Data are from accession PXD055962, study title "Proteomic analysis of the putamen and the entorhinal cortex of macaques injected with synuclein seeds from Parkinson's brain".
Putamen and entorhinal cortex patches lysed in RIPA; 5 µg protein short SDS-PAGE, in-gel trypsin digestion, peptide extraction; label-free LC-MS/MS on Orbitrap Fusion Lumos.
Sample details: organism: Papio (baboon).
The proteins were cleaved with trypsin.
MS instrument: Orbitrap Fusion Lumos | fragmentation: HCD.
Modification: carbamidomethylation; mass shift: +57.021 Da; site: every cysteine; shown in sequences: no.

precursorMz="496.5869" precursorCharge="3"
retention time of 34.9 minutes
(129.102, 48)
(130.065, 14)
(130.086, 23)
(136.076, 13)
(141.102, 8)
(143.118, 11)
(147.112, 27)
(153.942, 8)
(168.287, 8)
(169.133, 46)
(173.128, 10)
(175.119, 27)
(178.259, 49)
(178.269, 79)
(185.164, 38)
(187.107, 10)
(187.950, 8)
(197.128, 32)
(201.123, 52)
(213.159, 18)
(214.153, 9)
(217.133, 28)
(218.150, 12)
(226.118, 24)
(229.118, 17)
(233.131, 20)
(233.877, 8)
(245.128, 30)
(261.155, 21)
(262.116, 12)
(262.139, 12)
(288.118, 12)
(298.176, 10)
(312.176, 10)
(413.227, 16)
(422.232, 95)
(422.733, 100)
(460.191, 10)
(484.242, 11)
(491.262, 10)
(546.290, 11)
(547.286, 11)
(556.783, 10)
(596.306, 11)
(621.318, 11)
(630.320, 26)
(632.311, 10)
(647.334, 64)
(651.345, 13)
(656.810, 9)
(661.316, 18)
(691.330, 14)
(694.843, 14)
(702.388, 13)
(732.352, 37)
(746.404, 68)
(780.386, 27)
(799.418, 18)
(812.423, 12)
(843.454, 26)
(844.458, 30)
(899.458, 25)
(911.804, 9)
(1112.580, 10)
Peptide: VEFNVSHTQALDK
Conf.: 99%
Other possibilities: none in contention
Mods: none; Mass error: -1.8 ppm; Share of listed intensity explained: 19%; Cleavages seen: 7 of 12; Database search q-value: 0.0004; From protein: NIF3-like protein 1 (NIF3L1, A0A096N0A0); Neutral mass: 1486.739 Da; Stretches of unproven order: N4-V5, H7-L11
Fragment annotation:
ion	m/z
y1 +K	147.112
y2 +D	262.139
y7	812.423
y8 +S	899.458
y10++ +NV	556.783
y11++ +F	630.320
y12++ +E	694.843
b2 +VE	229.118
y1-H2O	129.102
y1-NH3	130.086
y11-H2O++	621.318
a2	201.123
Probably mixed in: FPVTDAVNK, charge 2, m/z 495.77; its peaks: b2 245.128, y2 261.155, y5 546.290, y6 647.334, y7 746.404, y8 843.454